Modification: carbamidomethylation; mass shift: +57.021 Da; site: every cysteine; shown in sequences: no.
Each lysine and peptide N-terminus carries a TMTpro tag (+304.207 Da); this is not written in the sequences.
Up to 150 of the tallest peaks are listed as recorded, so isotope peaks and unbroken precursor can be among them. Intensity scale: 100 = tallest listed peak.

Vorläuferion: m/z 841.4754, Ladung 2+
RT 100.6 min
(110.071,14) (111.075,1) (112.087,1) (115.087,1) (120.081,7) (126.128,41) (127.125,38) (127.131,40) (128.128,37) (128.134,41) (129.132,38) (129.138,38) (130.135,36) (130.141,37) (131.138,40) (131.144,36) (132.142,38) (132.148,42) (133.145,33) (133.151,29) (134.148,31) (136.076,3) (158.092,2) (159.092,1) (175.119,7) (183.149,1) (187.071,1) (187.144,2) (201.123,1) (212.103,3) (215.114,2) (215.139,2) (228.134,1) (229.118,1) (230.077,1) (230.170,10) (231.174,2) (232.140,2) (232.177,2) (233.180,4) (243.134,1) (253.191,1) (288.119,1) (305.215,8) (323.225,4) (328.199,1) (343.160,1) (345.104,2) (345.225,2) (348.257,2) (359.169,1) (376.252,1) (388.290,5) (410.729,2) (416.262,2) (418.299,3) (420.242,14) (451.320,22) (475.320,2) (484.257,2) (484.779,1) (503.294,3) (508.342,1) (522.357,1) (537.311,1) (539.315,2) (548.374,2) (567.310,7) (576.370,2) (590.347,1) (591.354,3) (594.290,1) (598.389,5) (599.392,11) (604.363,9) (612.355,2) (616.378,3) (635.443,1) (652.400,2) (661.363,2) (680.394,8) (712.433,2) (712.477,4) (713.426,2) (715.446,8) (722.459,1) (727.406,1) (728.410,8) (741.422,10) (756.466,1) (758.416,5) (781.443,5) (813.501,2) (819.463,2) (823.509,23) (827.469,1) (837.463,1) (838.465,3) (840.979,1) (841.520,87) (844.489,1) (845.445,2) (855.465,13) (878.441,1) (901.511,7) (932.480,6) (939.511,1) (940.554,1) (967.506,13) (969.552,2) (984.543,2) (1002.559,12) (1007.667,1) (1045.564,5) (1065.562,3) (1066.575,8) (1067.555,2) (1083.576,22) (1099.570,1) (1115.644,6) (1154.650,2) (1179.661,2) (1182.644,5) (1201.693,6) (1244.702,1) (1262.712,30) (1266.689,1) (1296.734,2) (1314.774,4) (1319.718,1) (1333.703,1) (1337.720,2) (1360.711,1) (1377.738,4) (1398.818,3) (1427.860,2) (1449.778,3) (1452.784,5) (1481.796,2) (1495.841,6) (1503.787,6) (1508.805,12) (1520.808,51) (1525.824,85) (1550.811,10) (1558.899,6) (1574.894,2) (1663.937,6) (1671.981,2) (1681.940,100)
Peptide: DFITGEVISALGR
Reliability: high, 99%
Modifications: only the fixed ones
Formula: C69[13C]7H125N17[15N]2O23
Precursor error: -0.5 ppm
Intensity explained: 60%
Bond coverage: 12 of 12
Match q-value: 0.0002
From protein: Actin binding LIM protein family, member 3 (Ablim3, A0ABK0M3S5)
Location: 84-96
Precursor neutral mass: 1680.936 Da
Labelled peaks: 1681.940: parent, 132.148: tag reporter, 128.134: tag reporter, 126.128: tag reporter, 127.131: tag reporter, 131.138: tag reporter, 127.125: tag reporter, 129.138: tag reporter, 129.132: tag reporter, 132.142: tag reporter, 130.141: tag reporter, 128.128: tag reporter, 131.144: tag reporter, 130.135: tag reporter, 133.145: tag reporter, 134.148: tag reporter, 1262.712: y12, 133.151: tag reporter, 420.242: b1, 967.506: b6, 1002.559: y10, 680.394: b3, 1066.575: b7, 715.446: y7, 305.215: cleaved tag, 120.081: immonium F, 175.119: y1, 901.511: y9, 567.310: b2, 1115.644: y11, 781.443: b4, 503.294: y5, 838.465: b5, 616.378: y6, 652.400: a3, 158.092: y1-NH3, 539.315: a2, 1179.661: b8, 416.262: y4, 232.140: y2, 215.114: y2-NH3, 984.543: y10-H2O, 345.225: y3, 1337.720: b10, 112.087: immonium R-NH3, 328.199: y3-NH3, 827.469: y8-NH3, 1266.689: b9, 288.119: TGE internal, 1319.718: b10-H2O, 844.489: y8, 939.511: a6, 1244.702: y12-H2O

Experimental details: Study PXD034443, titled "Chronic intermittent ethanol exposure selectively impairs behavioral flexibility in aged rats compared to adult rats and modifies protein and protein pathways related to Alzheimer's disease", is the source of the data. The sample was sourced from Rattus norvegicus. Recorded for this sample: material: hippocampus; time: young adult (8 weeks old at start); tmt mix: ethanol gavage and water gavage rats; fraction: 7. Peptides were generated by digestion with trypsin. MS/MS acquired on Q Exactive HF.